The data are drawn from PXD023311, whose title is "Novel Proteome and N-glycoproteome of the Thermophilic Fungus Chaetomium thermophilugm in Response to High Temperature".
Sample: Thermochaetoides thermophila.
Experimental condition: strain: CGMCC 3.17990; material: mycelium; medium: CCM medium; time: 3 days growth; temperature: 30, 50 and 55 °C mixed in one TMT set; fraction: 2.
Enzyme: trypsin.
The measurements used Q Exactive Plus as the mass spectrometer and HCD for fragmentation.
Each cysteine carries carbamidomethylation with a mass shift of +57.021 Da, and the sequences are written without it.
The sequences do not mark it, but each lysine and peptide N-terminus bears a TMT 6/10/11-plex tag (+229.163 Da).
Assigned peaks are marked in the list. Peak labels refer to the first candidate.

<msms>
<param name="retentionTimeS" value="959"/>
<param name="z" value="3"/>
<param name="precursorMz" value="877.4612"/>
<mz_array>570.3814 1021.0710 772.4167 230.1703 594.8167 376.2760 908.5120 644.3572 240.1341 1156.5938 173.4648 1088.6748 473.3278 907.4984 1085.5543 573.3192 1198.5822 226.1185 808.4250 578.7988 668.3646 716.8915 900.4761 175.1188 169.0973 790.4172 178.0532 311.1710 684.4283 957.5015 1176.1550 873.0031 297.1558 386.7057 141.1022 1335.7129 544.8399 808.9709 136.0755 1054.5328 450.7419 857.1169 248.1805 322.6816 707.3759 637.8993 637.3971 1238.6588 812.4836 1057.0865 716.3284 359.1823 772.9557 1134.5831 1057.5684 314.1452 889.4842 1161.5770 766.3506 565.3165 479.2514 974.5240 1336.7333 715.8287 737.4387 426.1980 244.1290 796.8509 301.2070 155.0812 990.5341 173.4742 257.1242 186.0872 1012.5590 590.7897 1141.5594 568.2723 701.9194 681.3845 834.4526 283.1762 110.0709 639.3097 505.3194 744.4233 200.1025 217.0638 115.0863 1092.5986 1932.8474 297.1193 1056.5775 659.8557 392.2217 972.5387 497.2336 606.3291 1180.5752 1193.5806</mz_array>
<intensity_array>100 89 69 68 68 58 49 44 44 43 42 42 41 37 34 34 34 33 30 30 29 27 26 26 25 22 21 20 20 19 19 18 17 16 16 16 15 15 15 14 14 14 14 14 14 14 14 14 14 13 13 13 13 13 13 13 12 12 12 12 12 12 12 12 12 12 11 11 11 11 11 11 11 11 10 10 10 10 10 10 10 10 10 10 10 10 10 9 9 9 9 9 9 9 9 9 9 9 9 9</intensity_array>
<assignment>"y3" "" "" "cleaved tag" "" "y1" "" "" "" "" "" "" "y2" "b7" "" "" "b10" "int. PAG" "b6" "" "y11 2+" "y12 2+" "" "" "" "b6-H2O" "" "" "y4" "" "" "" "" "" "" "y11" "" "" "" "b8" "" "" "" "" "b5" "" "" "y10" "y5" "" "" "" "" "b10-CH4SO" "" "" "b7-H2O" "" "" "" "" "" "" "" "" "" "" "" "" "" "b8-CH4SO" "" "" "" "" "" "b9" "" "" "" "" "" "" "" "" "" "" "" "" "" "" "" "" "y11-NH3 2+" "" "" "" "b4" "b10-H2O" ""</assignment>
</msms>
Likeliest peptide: TSTSTTVM(ox)SGPPPAGSNQNPPK (90%)
Bonds covered: 14 of 21
Neutral mass: 2629.362 Da
Order not shown by the fragments: T1-S4, P13-N17